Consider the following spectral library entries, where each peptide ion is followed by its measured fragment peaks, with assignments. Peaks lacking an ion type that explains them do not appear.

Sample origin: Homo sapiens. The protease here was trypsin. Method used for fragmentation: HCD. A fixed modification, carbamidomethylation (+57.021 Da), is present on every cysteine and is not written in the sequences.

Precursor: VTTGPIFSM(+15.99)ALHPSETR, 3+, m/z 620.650
mz=173.129; I=84; assignment=a2 / mz=175.119; I=51; assignment=y1 / mz=183.113; I=27; assignment=b2-H2O / mz=201.123; I=48; assignment=b2 / mz=276.167; I=41; assignment=y2 / mz=284.162; I=11; assignment=b3-H2O / mz=341.182; I=10; assignment=b4-H2O / mz=572.773; I=37; assignment=y10(2+) / mz=589.292; I=100; assignment=y5 / mz=646.308; I=68; assignment=y11(2+)
mz=702.848; I=12; assignment=y12(2+) / mz=726.351; I=50; assignment=y6 / mz=751.383; I=34; assignment=y13(2+) / mz=779.892; I=23; assignment=y14(2+) / mz=830.408; I=27; assignment=y15(2+) / mz=910.481; I=10; assignment=y8
How sure: secure, 99%